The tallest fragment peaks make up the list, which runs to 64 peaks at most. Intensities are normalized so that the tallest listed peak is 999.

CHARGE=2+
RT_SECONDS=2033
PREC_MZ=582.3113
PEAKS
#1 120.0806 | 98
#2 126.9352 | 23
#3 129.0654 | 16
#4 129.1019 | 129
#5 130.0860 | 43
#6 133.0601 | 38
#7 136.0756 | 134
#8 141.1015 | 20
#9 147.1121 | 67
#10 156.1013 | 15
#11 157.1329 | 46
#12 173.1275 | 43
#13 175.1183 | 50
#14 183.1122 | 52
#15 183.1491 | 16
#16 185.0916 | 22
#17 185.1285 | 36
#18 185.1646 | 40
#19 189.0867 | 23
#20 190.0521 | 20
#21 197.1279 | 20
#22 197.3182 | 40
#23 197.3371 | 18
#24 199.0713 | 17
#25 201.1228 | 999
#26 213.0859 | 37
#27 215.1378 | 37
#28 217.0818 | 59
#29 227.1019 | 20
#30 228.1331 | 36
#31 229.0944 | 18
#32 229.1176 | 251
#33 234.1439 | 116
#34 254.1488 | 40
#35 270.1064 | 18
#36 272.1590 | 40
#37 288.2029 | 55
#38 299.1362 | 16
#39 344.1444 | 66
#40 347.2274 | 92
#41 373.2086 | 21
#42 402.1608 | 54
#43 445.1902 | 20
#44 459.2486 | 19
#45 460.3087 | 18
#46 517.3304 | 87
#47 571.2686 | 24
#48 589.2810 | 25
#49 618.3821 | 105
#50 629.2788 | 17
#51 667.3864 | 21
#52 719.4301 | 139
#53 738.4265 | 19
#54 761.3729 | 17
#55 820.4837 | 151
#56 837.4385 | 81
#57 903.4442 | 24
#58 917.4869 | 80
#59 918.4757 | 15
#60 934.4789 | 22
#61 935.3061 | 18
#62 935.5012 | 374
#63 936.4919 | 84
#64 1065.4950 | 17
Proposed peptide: DLDTTTGIISK
Confidence in the match: secure
Modified residues: none; Intensity explained: 68%; Source protein: C3/C5 convertase (C3, A0A2B4SDG2); Location: 1047-1057; Protein's organism: Stylophora pistillata; Neutral mass: 1162.608 Da
Peak assignments: 129.1019 -> y1-H2O, 130.0860 -> y1-NH3, 147.1121 -> y1, 189.0867 -> DT-CO internal, 199.0713 -> DT-H2O internal, 201.1228 -> a2, 217.0818 -> DT internal, 229.1176 -> b2, 234.1439 -> y2, 254.1488 -> TGI-H2O internal, 272.1590 -> TGI internal, 344.1444 -> b3, 347.2274 -> y3, 373.2086 -> TTGI internal, 445.1902 -> b4, 459.2486 -> y9-H2O++, 460.3087 -> y4, 517.3304 -> y5, 618.3821 -> y6, 629.2788 -> b6-H2O, 719.4301 -> y7, 820.4837 -> y8, 917.4869 -> y9-H2O, 918.4757 -> y9-NH3, 935.5012 -> y9

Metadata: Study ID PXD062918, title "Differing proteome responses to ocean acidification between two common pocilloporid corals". The sample was sourced from Stylophora pistillata. Recorded for this sample: material: whole body tissue; treatment: seawater pCO2 ~940 ppm; time: 62 days; medium: seawater at 28 C; method: Q Exactive HF, label-free. Peptides were generated by digestion with trypsin. Fragmentation was carried out by HCD.